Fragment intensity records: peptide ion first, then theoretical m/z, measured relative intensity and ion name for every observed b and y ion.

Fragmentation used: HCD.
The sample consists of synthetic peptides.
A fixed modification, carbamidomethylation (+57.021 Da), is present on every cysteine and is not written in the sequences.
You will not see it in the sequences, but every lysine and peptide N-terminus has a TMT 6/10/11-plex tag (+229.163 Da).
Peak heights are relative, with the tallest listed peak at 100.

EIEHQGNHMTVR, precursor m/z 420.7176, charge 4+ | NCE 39
175.119	99	y1
274.187	24	y2
322.171	13	y5++
359.213	96	b1
369.703	29	b4++
375.235	96	y3
433.732	23	b5++
462.243	25	b6++
472.297	61	b2
506.276	75	y4
519.264	17	b7++
587.794	5	b8++
601.339	100	b3
643.334	9	y5
738.398	26	b4
757.377	4	y6
814.399	6	y7
866.457	4	b5
923.478	4	b6
942.457	5	y8
1037.521	5	b7

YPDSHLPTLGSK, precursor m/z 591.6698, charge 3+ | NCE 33
317.210	1	y4++
367.734	2	y5++
376.276	9	y1
393.234	10	b1
415.206	100	b5++
416.260	43	y6++
463.308	13	y2
471.748	25	b6++
472.803	4	y7++
520.329	57	y3
570.798	4	b8++
584.848	2	y9++
605.313	28	b3
633.413	35	y4
690.888	1	y11++
692.345	49	b4
734.461	19	y5
829.404	36	b5
831.514	97	y6
942.488	25	b6
944.598	2	y7

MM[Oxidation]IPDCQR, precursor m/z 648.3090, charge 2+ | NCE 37
175.119	66	y1
303.178	5	y2
338.148	3	y5++
361.211	31	b1
463.208	100	y3
508.246	19	b2
621.330	18	b3
675.288	39	y5
788.372	16	y6
833.410	14	b5
935.407	3	y7
993.440	3	b6
1121.499	4	b7

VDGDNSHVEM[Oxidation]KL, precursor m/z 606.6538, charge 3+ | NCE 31
329.239	4	b1
444.266	10	b2
477.728	100	b7++
489.360	12	y2
501.287	12	b3
527.262	39	b8++
544.802	4	y7++
591.783	31	b9++
601.824	8	y8++
616.314	22	b4
636.395	12	y3
665.301	6	b10++
687.848	4	y10++
730.357	8	b5
765.438	33	y4
817.389	35	b6
864.506	14	y5
954.448	4	b7

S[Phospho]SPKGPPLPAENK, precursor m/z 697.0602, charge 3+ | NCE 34
376.276	22	y1
394.229	18	y5++
397.169	15	b1
450.771	1	y6++
469.759	10	b4++
484.201	3	b2
490.319	27	y2
498.270	11	b5++
546.796	8	b6++
547.824	12	y8++
595.323	4	b7++
619.361	22	y3
651.865	21	b8++
690.398	18	y4
700.391	2	b9++
754.964	3	y10++
787.451	100	y5
800.431	1	b11++
803.490	17	y11++
847.006	9	y12++
900.535	8	y6
997.588	12	y7
1094.641	12	y8
1151.662	7	y9

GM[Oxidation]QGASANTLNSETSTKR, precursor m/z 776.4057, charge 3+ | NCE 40
175.119	75	y1
266.692	11	y2++
287.192	43	b1
317.216	14	y3++
360.732	12	y4++
411.256	55	y5++
434.227	15	b2
519.293	15	y7++
562.286	13	b3
576.315	21	y8++
619.307	19	b4
632.857	23	y9++
683.380	17	y10++
690.344	26	b5
720.457	17	y4
740.402	38	y11++
775.920	31	y12++
819.436	14	y13++
821.504	49	y5
848.413	21	b7
854.955	10	y14++
883.466	37	y15++
947.495	17	y16++
950.547	29	y6
962.456	17	b8
1037.579	71	y7
1063.504	10	b9
1151.622	100	y8
1264.706	38	y9
1365.754	21	y10
1479.797	25	y11
1550.834	13	y12
1637.866	14	y13
1765.924	11	y15

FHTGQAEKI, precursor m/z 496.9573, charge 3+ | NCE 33
132.102	3	y1
257.652	26	b2++
308.176	31	b3++
336.687	31	b4++
377.239	20	b1
400.716	100	b5++
409.253	2	y5++
436.235	44	b6++
488.287	3	y7++
489.360	75	y2
500.756	29	b7++
514.298	60	b2
556.817	1	y8++
615.345	11	b3
618.402	64	y3
672.367	26	b4
689.440	82	y4
817.498	12	y5
871.462	2	b6
874.520	18	y6
975.567	3	y7
1000.505	1	b7

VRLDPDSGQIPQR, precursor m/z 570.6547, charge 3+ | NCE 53
175.119	64	y1
200.619	3	y3++
243.174	93	b2++
299.716	6	b3++
303.178	8	y2
329.239	40	b1
357.229	100	b4++
400.230	49	y3
405.755	3	b5++
463.269	18	b6++
485.340	15	b2
506.785	3	b7++
513.314	9	y4
535.296	1	b8++
598.424	5	b3
599.325	1	b9++
698.394	5	y6
713.451	17	b4
768.423	3	b12++
785.426	14	y7
900.453	1	y8
925.530	3	b6
997.506	4	y9
1012.562	2	b7
1069.584	1	b8

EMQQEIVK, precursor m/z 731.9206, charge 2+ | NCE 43
359.213	100	b1
376.276	68	y1
475.344	32	y2
490.253	36	b2
588.428	15	y3
618.312	28	b3
717.471	7	y4
746.370	23	b4
845.529	4	y5
875.413	42	b5
973.588	2	y6
988.497	10	b6
1087.566	3	b7
1104.628	2	y7

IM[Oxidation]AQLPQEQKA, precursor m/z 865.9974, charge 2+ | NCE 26
343.254	20	b1
689.385	20	b4
802.469	60	b5
821.474	40	b10++
929.525	100	y6
1042.609	20	y7

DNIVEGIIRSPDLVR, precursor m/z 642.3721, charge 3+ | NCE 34
175.119	74	y1
274.187	3	y2
345.197	15	b1
387.271	100	y3
421.746	3	y7++
459.240	14	b2
478.288	1	y8++
502.298	2	y4
563.341	56	y10++
572.324	36	b3
599.351	16	y5
620.367	16	b9++
627.862	3	y11++
663.883	5	b10++
671.393	19	b4
677.396	4	y12++
686.383	21	y6
733.938	7	y13++
769.922	98	b12++
790.960	13	y14++
800.435	24	b5
826.464	30	b13++
857.457	19	b6
875.999	19	b14++
970.541	8	b7